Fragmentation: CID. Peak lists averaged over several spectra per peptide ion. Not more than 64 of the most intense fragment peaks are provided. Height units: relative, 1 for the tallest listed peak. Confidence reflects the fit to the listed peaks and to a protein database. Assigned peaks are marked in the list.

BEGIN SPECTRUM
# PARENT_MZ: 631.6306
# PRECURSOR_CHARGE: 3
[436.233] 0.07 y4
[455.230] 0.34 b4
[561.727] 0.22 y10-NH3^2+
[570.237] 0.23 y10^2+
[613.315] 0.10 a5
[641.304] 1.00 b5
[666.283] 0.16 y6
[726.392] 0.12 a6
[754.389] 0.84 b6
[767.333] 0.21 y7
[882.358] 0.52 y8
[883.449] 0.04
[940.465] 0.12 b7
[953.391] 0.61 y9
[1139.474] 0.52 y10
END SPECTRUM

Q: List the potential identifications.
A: RSPNWIWADTDDTSTK
Conf.: confident
Runners-up: n/a

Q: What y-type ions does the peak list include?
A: y4, y6, y7, y8, y9 and y10.

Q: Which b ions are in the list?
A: b4, b5, b6 and b7.

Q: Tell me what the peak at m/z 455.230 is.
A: m/z 455.230 is labelled b4, which refers to the first 4 residues (RSPN), charge 1+.

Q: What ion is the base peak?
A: m/z 641.304 = b5; the first 5 residues (RSPNW), charge 1+.